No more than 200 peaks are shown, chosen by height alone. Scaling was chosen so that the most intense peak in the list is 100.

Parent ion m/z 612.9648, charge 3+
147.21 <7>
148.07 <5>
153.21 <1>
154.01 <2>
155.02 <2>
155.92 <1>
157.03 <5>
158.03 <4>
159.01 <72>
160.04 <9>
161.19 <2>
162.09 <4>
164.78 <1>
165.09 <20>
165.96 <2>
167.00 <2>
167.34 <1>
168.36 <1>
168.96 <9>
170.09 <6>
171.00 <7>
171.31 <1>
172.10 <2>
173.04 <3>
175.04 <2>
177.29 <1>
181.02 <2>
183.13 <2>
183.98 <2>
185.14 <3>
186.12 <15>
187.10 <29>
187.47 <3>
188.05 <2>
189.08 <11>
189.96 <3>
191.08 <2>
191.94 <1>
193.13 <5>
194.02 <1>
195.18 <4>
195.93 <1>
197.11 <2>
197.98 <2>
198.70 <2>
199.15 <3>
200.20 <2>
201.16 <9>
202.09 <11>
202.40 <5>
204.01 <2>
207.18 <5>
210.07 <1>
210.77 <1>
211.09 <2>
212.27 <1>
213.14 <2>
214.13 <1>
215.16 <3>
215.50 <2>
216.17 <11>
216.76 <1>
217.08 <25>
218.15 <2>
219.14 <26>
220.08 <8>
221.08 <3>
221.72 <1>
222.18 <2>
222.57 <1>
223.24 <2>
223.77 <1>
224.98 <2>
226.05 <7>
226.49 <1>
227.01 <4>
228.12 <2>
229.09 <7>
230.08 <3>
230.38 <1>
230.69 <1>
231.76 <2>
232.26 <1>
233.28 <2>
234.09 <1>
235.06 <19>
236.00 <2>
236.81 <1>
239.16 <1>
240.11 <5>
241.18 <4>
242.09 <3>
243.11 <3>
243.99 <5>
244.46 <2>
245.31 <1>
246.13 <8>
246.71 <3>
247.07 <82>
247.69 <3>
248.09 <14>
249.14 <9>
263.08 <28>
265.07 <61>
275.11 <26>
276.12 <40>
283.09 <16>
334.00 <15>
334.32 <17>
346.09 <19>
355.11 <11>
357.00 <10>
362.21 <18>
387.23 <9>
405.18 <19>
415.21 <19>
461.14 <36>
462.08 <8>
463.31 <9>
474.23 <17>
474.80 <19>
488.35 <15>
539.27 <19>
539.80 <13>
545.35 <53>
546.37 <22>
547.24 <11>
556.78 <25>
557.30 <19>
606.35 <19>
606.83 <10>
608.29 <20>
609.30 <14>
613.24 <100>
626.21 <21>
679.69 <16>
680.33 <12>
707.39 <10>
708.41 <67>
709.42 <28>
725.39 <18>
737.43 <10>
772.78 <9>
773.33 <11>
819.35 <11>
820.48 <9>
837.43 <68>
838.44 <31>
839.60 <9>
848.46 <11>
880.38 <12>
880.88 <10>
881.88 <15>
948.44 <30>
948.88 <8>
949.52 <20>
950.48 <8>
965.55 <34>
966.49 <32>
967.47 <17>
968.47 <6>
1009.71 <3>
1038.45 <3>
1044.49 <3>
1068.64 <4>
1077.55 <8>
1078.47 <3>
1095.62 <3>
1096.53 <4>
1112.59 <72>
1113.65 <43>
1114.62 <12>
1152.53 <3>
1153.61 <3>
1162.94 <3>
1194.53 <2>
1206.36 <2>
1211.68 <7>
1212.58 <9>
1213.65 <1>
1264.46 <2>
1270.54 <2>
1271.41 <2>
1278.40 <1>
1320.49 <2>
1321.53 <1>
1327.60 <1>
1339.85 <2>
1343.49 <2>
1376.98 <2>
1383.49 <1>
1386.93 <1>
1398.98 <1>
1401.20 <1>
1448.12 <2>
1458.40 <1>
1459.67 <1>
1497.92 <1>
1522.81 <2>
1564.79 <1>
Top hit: EYADFVFQEYGGK(+57.02)VK - leaning, 65% or EYADFVFQEYGGKVK(+57.02) - doubtful, 20%
The peaks do not settle the modification site.
Measured neutral mass: 1835.873 Da
Ion assignments (first sequence):
147.21: y1
216.17: y3(2+)
246.13: y2
265.07: a2
275.11: b2-H2O
461.14: b4-H2O
462.08: b4-H2O 13C
488.35: y4
545.35: y5
546.37: y5 13C
556.78: y9(2+)
606.35: y10(2+)
608.29: b5-H2O
626.21: b5
680.33: y11(2+)
707.39: b6-H2O
708.41: y6
709.42: y6 13C
725.39: b6
737.43: y12(2+)
772.78: y13(2+)
837.43: y7
838.44: y7 13C
965.55: y8
1112.59: y9
1113.65: y9 13C
1211.68: y10

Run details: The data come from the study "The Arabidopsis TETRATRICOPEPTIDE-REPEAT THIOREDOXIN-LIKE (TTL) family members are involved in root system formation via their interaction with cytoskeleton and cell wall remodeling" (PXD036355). Species of origin: Arabidopsis thaliana. The study examines how TTL3 and related TTL family members in Arabidopsis control lateral root formation, brassinosteroid response and cell wall properties. For proteomics, TTL3-GFP complexes were immunoprecipitated from seedlings and compared with free GFP controls to identify interacting proteins. The sample: material: seedlings (2-week-old); extract: anti-GFP immunoprecipitate. The digesting enzyme was trypsin. Tandem mass spectra were obtained on Orbitrap Fusion. Fragments were measured at unit resolution, so match them within 0.5 m/z.